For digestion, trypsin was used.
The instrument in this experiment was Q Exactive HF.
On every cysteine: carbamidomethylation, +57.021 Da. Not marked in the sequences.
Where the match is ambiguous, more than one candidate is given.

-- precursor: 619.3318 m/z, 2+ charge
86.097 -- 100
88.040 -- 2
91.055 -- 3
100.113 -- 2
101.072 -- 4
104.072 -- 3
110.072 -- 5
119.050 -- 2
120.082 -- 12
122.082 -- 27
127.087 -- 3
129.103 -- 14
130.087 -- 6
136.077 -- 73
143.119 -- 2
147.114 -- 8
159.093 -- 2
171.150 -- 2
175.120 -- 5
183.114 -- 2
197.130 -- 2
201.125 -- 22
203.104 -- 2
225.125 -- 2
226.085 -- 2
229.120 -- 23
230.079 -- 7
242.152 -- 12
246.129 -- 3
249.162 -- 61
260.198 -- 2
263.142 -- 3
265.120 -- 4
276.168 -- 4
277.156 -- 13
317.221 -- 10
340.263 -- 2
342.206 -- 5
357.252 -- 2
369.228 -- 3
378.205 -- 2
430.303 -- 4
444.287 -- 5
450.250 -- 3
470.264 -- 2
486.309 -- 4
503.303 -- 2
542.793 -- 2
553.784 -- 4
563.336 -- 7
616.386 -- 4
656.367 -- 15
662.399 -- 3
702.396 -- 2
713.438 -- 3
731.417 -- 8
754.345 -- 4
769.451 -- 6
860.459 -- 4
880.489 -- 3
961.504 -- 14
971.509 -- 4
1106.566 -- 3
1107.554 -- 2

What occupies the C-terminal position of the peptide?
The residue is lysine (K).

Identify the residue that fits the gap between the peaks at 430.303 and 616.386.
Measured gap 186.083 versus residue mass 186.079: a match to tryptophan (W).

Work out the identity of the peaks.
86.10: immonium L/I, 136.08: immonium Y, 249.16: a2, 129.10: y1-H2O, 961.50: y8, 277.16: b2, 317.22: y3, 147.11: y1, 731.42: y6, 130.09: y1-NH3, 553.78: y9-H2O++, 430.30: y4, 616.39: y5, 860.46: y7, 265.12: internal-YT, 1106.57: y9-H2O, 88.04: immonium D, 159.09: immonium W, 378.21: b3, 1107.55: y9-NH3, 260.20: y2

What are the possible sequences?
{"IYTEDWIGLK": 0.99}
Probable second peptide in the scan: DLIQLPDSPLK (2+), giving 229.12: b2, 342.21: b3, 357.25: y3, 444.29: y4, 470.26: b4, 656.37: y6, 769.45: y7